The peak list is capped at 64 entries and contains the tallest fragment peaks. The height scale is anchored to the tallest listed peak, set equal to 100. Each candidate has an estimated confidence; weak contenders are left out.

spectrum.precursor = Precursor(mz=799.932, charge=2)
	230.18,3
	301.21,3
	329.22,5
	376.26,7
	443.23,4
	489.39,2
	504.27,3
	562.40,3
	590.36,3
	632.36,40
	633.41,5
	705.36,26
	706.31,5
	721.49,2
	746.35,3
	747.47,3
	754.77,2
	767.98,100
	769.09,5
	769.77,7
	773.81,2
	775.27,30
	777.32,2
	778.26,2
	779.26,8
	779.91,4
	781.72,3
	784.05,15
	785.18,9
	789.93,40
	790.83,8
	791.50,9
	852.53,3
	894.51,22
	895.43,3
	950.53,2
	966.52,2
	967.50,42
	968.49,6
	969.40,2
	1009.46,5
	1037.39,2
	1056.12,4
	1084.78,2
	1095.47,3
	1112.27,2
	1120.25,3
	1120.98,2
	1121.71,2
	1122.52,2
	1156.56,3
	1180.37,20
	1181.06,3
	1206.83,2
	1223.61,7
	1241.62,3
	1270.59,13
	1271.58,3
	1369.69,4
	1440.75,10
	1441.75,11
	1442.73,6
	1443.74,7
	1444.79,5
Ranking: {"(+229.16)-VNFDFDGAQK(+229.16)": 0.99}
Molecular formula: C67[13C]8H113N15[15N]2O21 | Monoisotopic mass: 1597.8506 Da | Matched intensity: 38% | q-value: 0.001 | Residues the ladder does not order: G7-A8
Peak labels:
	230.18,3 unassigned
	301.21,3 a1
	329.22,5 b1
	376.26,7 y1
	443.23,4 b2
	489.39,2 unassigned
	504.27,3 y2
	562.40,3 a3
	590.36,3 b3
	632.36,40 y4
	633.41,5 y4 iso1
	705.36,26 b4
	706.31,5 b4 iso1
	721.49,2 unassigned
	746.35,3 unassigned
	747.47,3 y5
	754.77,2 unassigned
	767.98,100 unassigned
	769.09,5 unassigned
	769.77,7 unassigned
	773.81,2 unassigned
	775.27,30 unassigned
	777.32,2 unassigned
	778.26,2 unassigned
	779.26,8 unassigned
	779.91,4 unassigned
	781.72,3 unassigned
	784.05,15 unassigned
	785.18,9 unassigned
	789.93,40 unassigned
	790.83,8 unassigned
	791.50,9 unassigned
	852.53,3 b5
	894.51,22 y6
	895.43,3 y6 iso1
	950.53,2 b6-NH3
	966.52,2 unassigned
	967.50,42 b6
	968.49,6 b6 iso1
	969.40,2 unassigned
	1009.46,5 y7
	1037.39,2 unassigned
	1056.12,4 unassigned
	1084.78,2 unassigned
	1095.47,3 b8
	1112.27,2 unassigned
	1120.25,3 unassigned
	1120.98,2 unassigned
	1121.71,2 unassigned
	1122.52,2 unassigned
	1156.56,3 y8
	1180.37,20 unassigned
	1181.06,3 unassigned
	1206.83,2 unassigned
	1223.61,7 b9
	1241.62,3 unassigned
	1270.59,13 y9
	1271.58,3 y9 iso1
	1369.69,4 unassigned
	1440.75,10 unassigned
	1441.75,11 unassigned
	1442.73,6 unassigned
	1443.74,7 unassigned
	1444.79,5 unassigned

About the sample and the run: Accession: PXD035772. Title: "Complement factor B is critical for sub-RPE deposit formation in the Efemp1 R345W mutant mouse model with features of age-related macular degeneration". Organism(s): Mus musculus. Proteins were subjected to digestion with trypsin. The mass spectrometer used was Orbitrap Fusion Lumos, with CID as the fragmentation method. Fragment m/z values are accurate only to about 0.5.